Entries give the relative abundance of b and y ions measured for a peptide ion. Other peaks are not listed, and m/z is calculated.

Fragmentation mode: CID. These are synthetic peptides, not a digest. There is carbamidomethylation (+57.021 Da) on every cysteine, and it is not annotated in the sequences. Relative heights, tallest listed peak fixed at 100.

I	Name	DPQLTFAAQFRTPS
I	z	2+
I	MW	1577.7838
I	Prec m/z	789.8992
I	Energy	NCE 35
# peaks
304.150	29 "y3"
341.146	8 "b3"
439.230	4 "y8++"
454.230	23 "b4"
460.251	33 "y4"
512.764	2 "y9++"
555.277	19 "b5"
563.288	10 "y10++"
607.320	40 "y5"
619.830	4 "y11++"
638.328	38 "b11++"
683.859	13 "y12++"
688.852	12 "b12++"
702.346	35 "b6"
732.386	38 "y13++"
735.378	25 "y6"
737.378	10 "b13++"
773.383	25 "b7"
806.416	29 "y7"
844.420	29 "b8"
877.453	35 "y8"
972.479	31 "b9"
1024.521	29 "y9"
1119.547	25 "b10"
1125.569	54 "y10"
1238.653	10 "y11"
1275.648	100 "b11"
1366.711	4 "y12"

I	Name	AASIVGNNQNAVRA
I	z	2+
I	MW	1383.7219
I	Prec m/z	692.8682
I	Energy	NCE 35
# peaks
246.156	38 "y2"
343.198	10 "b4"
345.224	19 "y3"
416.262	14 "y4"
442.266	19 "b5"
521.773	14 "y10++"
530.305	19 "y5"
578.315	24 "y11++"
613.330	10 "b7"
621.831	29 "y12++"
648.344	86 "b13++"
657.350	5 "y13++"
658.363	14 "y6"
772.406	10 "y7"
855.432	10 "b9"
886.449	19 "y8"
943.470	100 "y9"
969.475	10 "b10"
1040.512	14 "b11"
1042.539	43 "y10"
1139.580	38 "b12"

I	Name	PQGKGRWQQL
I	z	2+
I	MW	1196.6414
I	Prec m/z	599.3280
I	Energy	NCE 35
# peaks
226.119	13 "b2"
260.160	3 "y2"
283.140	3 "b3"
394.214	2 "y6++"
411.235	3 "b4"
458.262	2 "y7++"
468.257	4 "b5"
469.751	11 "b8++"
486.772	8 "y8++"
533.781	100 "b9++"
550.802	12 "y9++"
574.298	3 "y4"
624.358	4 "b6"
730.399	2 "y5"
787.421	23 "y6"
810.437	5 "b7"
915.516	4 "y7"
938.495	11 "b8"
972.537	37 "y8"
1100.596	1 "y9"

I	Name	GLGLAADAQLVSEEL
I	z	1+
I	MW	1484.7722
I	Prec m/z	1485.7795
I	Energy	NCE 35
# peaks
483.293	3 "b6"
598.320	8 "b7"
669.357	9 "b8"
689.372	2 "y6"
797.415	18 "b9"
817.430	9 "y7"
888.467	6 "y8"
910.499	35 "b10"
1003.494	1 "y9"
1009.568	86 "b11"
1074.531	6 "y10"
1096.600	17 "b12"
1145.568	4 "y11"
1225.642	40 "b13"
1258.652	3 "y12"
1315.674	11 "y13"
1354.685	100 "b14"

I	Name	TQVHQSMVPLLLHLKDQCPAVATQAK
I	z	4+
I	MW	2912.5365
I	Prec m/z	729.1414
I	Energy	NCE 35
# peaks
218.150	1 "y2"
230.114	6 "b2"
309.184	2 "y6++"
329.182	9 "b3"
341.169	2 "b6++"
346.208	3 "y3"
393.229	20 "y8++"
406.690	3 "b7++"
439.559	3 "y12+++"
447.256	8 "y4"
456.224	9 "b8++"
466.241	7 "b4"
473.245	11 "y9++"
477.254	2 "y13+++"
495.606	6 "b13+++"
504.750	13 "b9++"
518.293	33 "y5"
522.940	22 "y14+++"
533.301	3 "b14+++"
537.274	9 "y10++"
560.635	10 "y15+++"
561.292	16 "b10++"
594.299	14 "b5"
598.329	16 "y16+++"
614.342	4 "b16+++"
617.362	42 "y6"
636.024	8 "y17+++"
657.028	5 "b17+++"
658.835	19 "y12++"
668.375	100 "y18+++"
674.376	14 "b12++"
681.331	7 "b6"
688.399	19 "y7"
701.398	37 "y19+++"
710.371	42 "b18+++"
715.377	44 "y13++"
742.906	5 "b13++"
745.078	2 "y20+++"
766.401	30 "b20+++"
774.089	21 "y21+++"
783.906	42 "y14++"
785.452	82 "y8"
799.448	36 "b14++"
812.372	16 "b7"
816.775	3 "y22+++"
823.103	3 "b22+++"
840.448	16 "y15++"
856.786	11 "b23+++"
862.461	58 "y23+++"
863.495	16 "b15++"
895.484	29 "y24+++"
896.991	14 "y16++"
911.440	57 "b8"
921.009	22 "b16++"
923.151	5 "b25+++"
938.170	4 "y25+++"
945.482	11 "y9"
953.533	3 "y17++"
985.038	13 "b17++"
1002.059	74 "y18++"
1008.493	5 "b9"
1051.593	4 "y19++"
1065.053	16 "b18++"
1073.541	3 "y10"
1117.113	1 "y20++"
1121.577	7 "b10"
1160.629	5 "y21++"
1188.568	2 "y11"
1198.632	3 "b21++"
1224.659	3 "y22++"
1234.661	3 "b11"
1347.745	6 "b12"
1348.704	6 "b24++"
1429.747	1 "y13"